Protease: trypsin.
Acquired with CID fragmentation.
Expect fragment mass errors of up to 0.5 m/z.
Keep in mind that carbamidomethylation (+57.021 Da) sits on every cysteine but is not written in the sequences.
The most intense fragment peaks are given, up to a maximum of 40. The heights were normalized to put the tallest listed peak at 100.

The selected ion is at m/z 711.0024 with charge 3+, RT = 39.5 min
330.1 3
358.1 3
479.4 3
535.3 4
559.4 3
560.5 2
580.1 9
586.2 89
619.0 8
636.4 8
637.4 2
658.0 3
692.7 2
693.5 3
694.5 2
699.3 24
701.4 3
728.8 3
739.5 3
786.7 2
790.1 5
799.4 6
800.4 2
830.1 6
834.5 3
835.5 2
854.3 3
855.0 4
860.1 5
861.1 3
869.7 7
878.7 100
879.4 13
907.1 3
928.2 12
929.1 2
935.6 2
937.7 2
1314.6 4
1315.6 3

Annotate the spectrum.
mz,ion
535.3,y(5)
636.4,y(6) +T
799.4,y(7) +Y
728.8,y(13)^2
786.7,y(14)^2 +D
830.1,y(15)^2 +S
878.7,y(16)^2 +P
580.1,y(16)-18^3
358.1,b(3)-18
1314.6,b(12)-18
586.2,y(10)^2 or y(16)^3
928.2,y(17)^2 or y(8)
637.4,y(6) 13C
800.4,y(7) 13C

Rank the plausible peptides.
EFVPSDGLDKDEYTFSPGK, 0.99

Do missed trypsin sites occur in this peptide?
The sequence shows 1: after K10.